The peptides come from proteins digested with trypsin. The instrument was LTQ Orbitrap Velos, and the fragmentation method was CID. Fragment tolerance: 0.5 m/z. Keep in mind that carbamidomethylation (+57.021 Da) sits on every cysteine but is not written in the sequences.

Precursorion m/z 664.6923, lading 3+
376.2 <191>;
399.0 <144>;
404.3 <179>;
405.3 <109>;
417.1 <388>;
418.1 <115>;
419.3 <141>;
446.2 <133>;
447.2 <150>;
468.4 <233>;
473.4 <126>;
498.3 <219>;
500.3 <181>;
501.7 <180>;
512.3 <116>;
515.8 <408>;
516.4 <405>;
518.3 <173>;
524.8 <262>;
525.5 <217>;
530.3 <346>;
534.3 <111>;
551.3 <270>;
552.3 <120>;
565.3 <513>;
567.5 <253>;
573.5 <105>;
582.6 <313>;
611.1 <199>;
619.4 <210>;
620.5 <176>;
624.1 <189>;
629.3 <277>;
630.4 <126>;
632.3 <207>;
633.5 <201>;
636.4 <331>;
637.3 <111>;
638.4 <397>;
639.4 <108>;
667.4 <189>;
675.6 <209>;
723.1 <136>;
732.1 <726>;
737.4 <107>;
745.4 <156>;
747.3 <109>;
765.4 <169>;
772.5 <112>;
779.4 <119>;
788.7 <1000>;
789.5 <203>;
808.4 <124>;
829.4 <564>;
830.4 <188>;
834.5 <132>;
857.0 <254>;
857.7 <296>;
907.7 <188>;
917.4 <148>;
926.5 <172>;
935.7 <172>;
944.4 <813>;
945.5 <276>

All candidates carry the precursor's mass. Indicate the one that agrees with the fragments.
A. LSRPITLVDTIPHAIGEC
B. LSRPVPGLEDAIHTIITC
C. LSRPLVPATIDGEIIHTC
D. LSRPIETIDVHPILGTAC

Candidate C.

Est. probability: 0.99
Explained peaks: 417.1 y(3); 418.1 y(3) isotope; 468.4 b(9)++; 512.3 y(4)-H2O; 524.8 b(10)++; 530.3 y(4); 567.5 b(5); 582.6 b(11)++; 611.1 b(12)++; 675.6 b(13)++; 732.1 b(14)++; 772.5 y(6); 788.7 b(15)++; 829.4 y(7); 830.4 y(7) isotope; 834.5 b(8); 857.0 b(16)++; 907.7 b(17)++; 926.5 y(8)-H2O; 944.4 y(8); 945.5 y(8) isotope